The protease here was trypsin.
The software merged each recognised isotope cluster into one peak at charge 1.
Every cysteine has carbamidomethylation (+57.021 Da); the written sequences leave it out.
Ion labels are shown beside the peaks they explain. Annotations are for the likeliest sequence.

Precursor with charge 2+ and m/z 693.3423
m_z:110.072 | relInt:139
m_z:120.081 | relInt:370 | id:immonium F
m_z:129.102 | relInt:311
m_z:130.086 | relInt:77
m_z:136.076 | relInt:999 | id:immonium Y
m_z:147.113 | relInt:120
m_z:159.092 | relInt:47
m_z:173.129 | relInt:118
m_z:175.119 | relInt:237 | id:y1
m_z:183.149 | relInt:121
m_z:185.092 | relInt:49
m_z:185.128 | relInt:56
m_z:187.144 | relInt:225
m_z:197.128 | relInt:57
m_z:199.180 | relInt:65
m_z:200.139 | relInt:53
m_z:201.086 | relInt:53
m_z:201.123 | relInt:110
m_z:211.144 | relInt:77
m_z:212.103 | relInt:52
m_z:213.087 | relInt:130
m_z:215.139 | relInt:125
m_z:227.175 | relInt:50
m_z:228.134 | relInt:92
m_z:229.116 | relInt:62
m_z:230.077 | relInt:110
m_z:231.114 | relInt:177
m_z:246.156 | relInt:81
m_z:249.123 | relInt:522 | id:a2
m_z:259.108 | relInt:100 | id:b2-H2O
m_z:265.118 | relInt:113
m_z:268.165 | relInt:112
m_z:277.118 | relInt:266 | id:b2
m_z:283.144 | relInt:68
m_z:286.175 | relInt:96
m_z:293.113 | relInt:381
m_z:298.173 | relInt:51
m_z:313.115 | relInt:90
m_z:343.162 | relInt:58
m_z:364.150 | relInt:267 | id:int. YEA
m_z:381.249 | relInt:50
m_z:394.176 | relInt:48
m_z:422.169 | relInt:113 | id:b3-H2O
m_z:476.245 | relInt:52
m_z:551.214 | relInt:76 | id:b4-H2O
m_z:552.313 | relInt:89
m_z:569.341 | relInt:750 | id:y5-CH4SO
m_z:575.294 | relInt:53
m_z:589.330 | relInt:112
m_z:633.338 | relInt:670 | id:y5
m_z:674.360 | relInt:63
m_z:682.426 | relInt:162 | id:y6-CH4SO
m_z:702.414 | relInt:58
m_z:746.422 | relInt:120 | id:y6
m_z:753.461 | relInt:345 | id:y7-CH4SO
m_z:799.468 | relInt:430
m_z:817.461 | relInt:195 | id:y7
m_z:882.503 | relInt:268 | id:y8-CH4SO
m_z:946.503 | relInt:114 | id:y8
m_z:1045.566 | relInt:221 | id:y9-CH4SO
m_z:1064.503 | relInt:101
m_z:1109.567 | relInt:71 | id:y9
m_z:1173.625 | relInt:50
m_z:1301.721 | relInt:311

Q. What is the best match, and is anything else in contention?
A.
1) EFYEAIPM(+15.99)LTR 99%

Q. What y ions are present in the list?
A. y1, y5, y6, y7, y8 and y9.

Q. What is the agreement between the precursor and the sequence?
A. From the calculated m/z, 693.3421, an error of +0.3 ppm follows.

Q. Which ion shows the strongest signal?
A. The identity of the m/z 136.076 peak is immonium Y: the immonium ion of tyrosine.

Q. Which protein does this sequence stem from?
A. Epoxide hydrolase (LOC118279322, A0A9R0ET01, Spodoptera frugiperda), residues 159 to 169.